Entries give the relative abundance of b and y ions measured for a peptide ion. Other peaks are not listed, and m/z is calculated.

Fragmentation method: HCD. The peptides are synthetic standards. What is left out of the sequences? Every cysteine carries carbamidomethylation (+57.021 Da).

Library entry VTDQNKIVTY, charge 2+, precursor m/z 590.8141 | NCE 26
182.081 40 y1+
201.123 30 b2+
283.129 100 y2+
316.150 3 b3+
382.197 6 y3+
400.219 5 b7++
433.243 2 y7++
444.209 4 b4+
449.753 5 b8++
490.756 2 y8++
500.277 14 b9++
541.280 4 y9++
558.252 5 b5+
623.376 4 y5+
686.347 11 b6+
737.419 7 y6+
799.431 47 b7+
865.478 6 y7+
898.499 83 b8+
980.505 29 y8+
999.547 22 b9+
1081.552 9 y9+

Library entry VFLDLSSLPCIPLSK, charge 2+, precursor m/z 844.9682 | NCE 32
147.113 6 y1+
234.145 13 y2+
247.144 43 b2+
347.229 2 y3+
360.228 8 b3+
444.282 100 y4+
475.255 18 b4+
557.366 6 y5+
588.339 6 b5+
675.371 3 b6+
717.396 3 y6+
762.403 3 b7+
795.434 2 y14++
814.449 98 y7+
875.487 2 b8+
927.533 12 y8+
1014.565 19 y9+
1101.597 35 y10+
1214.681 9 y11+
1329.708 13 y12+
1442.792 6 y13+

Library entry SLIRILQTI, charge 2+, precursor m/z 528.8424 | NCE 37
132.102 53 y1+
201.123 32 b2+
233.150 64 y2+
235.658 3 b4++
292.200 5 b5++
314.207 5 b3+
348.742 2 b6++
361.208 3 y3+
470.309 71 b4+
583.393 51 b5+
696.477 100 b6+
743.477 18 y6+
824.535 100 b7+
856.561 38 y7+
925.583 17 b8+
969.646 1 y8+

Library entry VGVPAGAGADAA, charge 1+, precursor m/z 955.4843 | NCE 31
256.166 3 b3+
276.119 2 y3+
353.218 3 b4+
404.178 2 y5+
424.255 3 b5+
475.215 3 y6+
481.277 4 b6+
532.236 13 y7+
552.314 9 b7+
603.273 3 y8+
609.336 3 b8+
680.373 5 b9+
700.326 100 y9+
795.400 4 b10+
799.394 5 y10+
866.437 4 b11+

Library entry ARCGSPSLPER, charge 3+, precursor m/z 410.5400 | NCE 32
175.119 33 y1+
201.111 18 y3++
228.146 4 b2+
266.618 4 b5++
304.162 10 y2+
315.145 6 b6++
349.695 5 y6++
358.661 2 b7++
388.176 2 b3+
401.214 100 y3+
445.198 6 b4+
514.298 15 y4+
532.230 31 b5+
601.330 21 y5+
716.314 21 b7+
829.398 1 b8+

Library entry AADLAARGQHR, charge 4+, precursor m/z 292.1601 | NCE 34
143.081 21 b2+
175.119 94 y1+
249.133 4 y4++
258.108 3 b3+
312.178 10 y2+
362.702 33 y6++
398.220 100 y7++
440.236 7 y3+
454.762 34 y8++
497.258 42 y4+
512.276 20 y9++